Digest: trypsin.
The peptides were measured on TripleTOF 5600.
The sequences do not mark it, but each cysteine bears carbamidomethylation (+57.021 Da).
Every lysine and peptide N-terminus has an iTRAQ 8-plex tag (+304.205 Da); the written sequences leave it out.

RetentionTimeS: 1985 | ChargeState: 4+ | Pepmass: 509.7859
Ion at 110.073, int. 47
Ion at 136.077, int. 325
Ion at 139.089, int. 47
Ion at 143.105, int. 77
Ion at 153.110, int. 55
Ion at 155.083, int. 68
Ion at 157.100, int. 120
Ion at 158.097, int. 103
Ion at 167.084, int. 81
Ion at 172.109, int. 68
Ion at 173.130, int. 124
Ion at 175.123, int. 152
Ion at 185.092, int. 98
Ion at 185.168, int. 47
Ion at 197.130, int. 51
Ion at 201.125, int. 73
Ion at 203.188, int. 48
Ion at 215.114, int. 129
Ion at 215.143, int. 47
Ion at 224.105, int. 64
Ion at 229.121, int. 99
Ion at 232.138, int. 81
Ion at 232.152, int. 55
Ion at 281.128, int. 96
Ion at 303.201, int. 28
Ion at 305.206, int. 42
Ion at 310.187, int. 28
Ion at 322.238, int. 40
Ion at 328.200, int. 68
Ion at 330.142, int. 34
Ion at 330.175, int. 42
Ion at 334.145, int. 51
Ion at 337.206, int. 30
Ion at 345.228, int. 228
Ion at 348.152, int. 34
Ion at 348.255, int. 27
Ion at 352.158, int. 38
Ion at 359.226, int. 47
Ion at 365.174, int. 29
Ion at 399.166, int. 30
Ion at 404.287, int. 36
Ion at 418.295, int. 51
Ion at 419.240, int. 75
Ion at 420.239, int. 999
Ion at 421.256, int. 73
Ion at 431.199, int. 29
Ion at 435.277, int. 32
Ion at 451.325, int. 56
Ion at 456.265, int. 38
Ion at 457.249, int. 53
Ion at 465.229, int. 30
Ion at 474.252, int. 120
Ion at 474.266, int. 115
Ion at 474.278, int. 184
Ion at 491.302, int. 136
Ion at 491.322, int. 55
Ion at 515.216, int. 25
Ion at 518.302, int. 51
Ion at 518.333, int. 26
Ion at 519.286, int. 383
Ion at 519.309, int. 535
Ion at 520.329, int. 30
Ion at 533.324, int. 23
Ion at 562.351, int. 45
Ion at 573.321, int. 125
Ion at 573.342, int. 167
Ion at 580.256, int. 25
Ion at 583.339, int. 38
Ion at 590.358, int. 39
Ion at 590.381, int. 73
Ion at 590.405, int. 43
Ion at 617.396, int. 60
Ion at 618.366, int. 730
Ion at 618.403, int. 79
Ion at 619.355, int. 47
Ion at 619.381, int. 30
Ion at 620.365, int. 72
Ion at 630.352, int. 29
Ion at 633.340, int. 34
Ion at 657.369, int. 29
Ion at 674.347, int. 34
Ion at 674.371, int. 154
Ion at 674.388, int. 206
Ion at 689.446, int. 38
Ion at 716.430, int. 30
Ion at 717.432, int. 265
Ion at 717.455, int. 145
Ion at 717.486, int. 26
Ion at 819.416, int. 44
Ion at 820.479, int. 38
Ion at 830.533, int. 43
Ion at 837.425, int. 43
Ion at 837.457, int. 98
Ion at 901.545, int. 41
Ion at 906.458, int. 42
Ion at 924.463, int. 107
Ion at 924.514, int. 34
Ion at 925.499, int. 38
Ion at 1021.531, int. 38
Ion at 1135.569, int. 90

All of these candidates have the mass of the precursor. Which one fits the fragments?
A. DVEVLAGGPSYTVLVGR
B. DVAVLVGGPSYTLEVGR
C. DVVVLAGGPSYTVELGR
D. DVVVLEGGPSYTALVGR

DVVVLAGGPSYTVELGR (C). Matching the b and y ions to the spectrum gives 3 for A, 10 for B, 14 for C and 6 for D.

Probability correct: 0.99
Peak assignments: 420.239 b1, 618.366 b3, 519.309 b2, 136.077 Y immonium, 345.228 y3, 674.388 y6, 573.342 y5, 717.455 b4, 215.114 y2-17, 173.130 TV-28 internal, 474.266 y4, 924.463 y8, 229.121 y4-17^2+, 837.457 y7, 185.092 PS internal, 1135.569 y11, 232.138 y2, 590.381 a3, 201.125 TV internal, 155.083 GP internal, 328.200 y3-17, 491.322 a2, 457.249 y4-17, 830.533 b5, 906.458 y8-18, 456.265 y4-18, 689.446 a4, 1021.531 y9, 657.369 y6-17